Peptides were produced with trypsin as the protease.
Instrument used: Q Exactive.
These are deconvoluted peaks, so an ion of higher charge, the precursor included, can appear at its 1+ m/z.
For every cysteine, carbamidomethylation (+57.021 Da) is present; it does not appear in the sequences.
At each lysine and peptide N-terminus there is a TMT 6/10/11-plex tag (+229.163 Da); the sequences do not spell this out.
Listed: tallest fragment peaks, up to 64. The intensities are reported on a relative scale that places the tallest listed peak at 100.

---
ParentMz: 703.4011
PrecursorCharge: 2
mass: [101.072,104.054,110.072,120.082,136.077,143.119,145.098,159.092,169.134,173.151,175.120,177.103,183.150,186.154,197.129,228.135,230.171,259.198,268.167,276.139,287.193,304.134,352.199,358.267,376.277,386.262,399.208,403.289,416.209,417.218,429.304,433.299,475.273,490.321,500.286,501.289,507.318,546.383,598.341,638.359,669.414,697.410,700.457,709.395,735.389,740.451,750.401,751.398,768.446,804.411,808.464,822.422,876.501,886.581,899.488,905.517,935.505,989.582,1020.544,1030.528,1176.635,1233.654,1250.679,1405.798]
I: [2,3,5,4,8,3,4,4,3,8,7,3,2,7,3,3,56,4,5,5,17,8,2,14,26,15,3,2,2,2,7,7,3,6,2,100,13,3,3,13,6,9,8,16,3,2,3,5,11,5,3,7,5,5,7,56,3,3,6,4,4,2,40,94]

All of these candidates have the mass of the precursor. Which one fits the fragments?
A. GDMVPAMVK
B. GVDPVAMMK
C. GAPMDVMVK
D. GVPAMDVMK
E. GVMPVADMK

Option B. Matched fragment ions of the b and y series: 3 for A, 15 for B, 3 for C, 7 for D and 7 for E.

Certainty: near certain
Annotated peaks:
| m/z | ion |
|---|---|
| 376.277 | y_1 |
| 507.318 | y_2 |
| 638.359 | y_3 |
| 709.395 | y_4 |
| 808.464 | y_5 |
| 905.517 | y_6 |
| 1020.544 | y_7 |
| 287.193 | b_1 |
| 386.262 | b_2 |
| 501.289 | b_3 |
| 598.341 | b_4 |
| 697.410 | b_5 |
| 768.446 | b_6 |
| 899.488 | b_7 |
| 1030.528 | b_8 |
| 259.198 | a_1 |
| 358.267 | a_2 |
| 669.414 | a_5 |
| 740.451 | a_6 |
| 1405.798 | parent |
| 169.134 | internal PV-CO |
| 197.129 | internal PV |
| 268.167 | internal PVA |
| 399.208 | internal PVAM |
| 104.054 | Imm-M |
| 230.171 | intact tag |